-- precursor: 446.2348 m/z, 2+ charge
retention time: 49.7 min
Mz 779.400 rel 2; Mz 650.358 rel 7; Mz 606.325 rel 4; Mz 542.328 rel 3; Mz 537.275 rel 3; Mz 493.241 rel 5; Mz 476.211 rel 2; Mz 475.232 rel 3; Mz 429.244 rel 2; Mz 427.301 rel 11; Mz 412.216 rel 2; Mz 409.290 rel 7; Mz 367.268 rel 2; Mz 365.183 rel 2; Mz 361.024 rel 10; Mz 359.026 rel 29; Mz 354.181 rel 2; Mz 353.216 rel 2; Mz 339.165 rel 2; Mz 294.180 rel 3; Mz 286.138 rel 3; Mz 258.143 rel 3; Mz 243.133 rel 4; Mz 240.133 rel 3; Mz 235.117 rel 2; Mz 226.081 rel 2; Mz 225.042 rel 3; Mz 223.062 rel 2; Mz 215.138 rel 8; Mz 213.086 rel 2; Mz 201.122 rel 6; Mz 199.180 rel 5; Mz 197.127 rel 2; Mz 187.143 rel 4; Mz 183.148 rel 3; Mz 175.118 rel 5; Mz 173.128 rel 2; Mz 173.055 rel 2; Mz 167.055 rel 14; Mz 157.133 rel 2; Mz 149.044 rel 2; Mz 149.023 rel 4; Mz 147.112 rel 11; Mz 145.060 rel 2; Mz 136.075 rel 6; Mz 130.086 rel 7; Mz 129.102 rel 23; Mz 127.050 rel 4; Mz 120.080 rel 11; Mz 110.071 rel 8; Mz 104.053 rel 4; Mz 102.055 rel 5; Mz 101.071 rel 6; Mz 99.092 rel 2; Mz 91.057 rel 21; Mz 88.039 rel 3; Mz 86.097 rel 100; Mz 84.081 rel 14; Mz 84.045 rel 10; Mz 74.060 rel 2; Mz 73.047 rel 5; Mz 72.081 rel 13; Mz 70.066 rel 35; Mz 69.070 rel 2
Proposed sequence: GDLIQM[Oxidation]AK, 0.99
Molecular formula: C37H66N10O13S
Theoretical neutral mass: 890.4532 Da
Backbone bonds with an ion: 5 of 7
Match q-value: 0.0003
Protein: 14-3-3 domain-containing protein (ywhaq, A0A671YPV9)
Residues: 5-12
Measured neutral mass: 890.455 Da
Residues the ladder does not order: G1-D2, M6-A7
Explained peaks:
ion	m/z
imm. Q-NH3	84.045
imm. K-NH3	84.081
imm. L/I	86.097
imm. D	88.039
imm. Q	101.071
imm. M	104.053
y1-H2O	129.102
y1-NH3	130.086
a2	145.060
y1	147.112
b2	173.055
y2-NH3	201.122
a3	258.143
b3	286.138
y3	365.183
y4-CH4SO	429.244
y4-H2O	475.232
y4-NH3	476.211
y4	493.241
y5-CH4SO	542.328
y5	606.325

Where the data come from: In terms of species, the sample is from Sparus aurata. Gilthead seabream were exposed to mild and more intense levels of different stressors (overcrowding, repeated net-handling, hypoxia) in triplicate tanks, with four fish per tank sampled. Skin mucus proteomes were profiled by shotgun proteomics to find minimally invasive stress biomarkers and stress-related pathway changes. Conditions of this sample: material: skin mucus; treatment: hypoxia. Enzymatic digestion was performed using trypsin. The instrument was Q Exactive.